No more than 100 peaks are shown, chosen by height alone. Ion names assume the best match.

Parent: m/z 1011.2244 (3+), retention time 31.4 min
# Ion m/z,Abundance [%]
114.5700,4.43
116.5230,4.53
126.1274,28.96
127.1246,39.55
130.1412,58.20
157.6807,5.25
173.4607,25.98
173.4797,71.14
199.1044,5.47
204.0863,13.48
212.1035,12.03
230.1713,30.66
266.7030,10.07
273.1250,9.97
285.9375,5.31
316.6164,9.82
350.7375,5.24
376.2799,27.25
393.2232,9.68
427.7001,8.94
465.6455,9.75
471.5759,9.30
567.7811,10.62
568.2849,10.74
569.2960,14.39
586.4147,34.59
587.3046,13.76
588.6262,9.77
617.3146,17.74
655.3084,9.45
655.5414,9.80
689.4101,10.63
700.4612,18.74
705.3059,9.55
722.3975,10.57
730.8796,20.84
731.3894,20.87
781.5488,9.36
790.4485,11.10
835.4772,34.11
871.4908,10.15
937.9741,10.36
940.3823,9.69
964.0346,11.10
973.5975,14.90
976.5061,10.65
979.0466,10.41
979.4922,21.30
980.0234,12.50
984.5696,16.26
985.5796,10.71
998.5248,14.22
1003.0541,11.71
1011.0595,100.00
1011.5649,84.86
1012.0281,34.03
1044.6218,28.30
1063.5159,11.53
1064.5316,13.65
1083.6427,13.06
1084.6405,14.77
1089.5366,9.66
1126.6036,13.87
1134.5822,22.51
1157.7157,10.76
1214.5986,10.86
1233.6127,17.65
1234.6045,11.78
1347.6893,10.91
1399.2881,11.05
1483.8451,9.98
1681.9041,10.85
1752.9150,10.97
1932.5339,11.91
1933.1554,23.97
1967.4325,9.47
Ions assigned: {"376.2799": "y1 +K[+229.1629]", "586.4147": "y3 +PL", "700.4612": "y4 +N", "350.7375": "y4²⁺", "973.5975": "y7 +ATT", "1044.6218": "y8 +A", "1157.7157": "y9 +L", "790.4485": "b6", "1063.5159": "b8 +TD[+57.0215]", "1134.5822": "b9 +A", "1233.6127": "b10 +V", "1347.6893": "b11 +N", "1483.8451": "y13-NH3", "230.1713": "whole tag", "126.1274": "reporter ion", "127.1246": "reporter ion", "130.1412": "reporter ion"}
Possible sequences:
1) [+229.1629]-ATPYAGTD[+57.0215]AVNIAAANSLAATTNPLK[+229.1629], doubtful, 30%
2) something else, leaning, 70%
Observed mass: 3030.651 Da

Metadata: Species: Chlamydomonas reinhardtii. Sample conditions: material: extracellular vesicles from culture medium. The proteins were cleaved with trypsin. How were the spectra acquired? On Orbitrap Fusion, using HCD.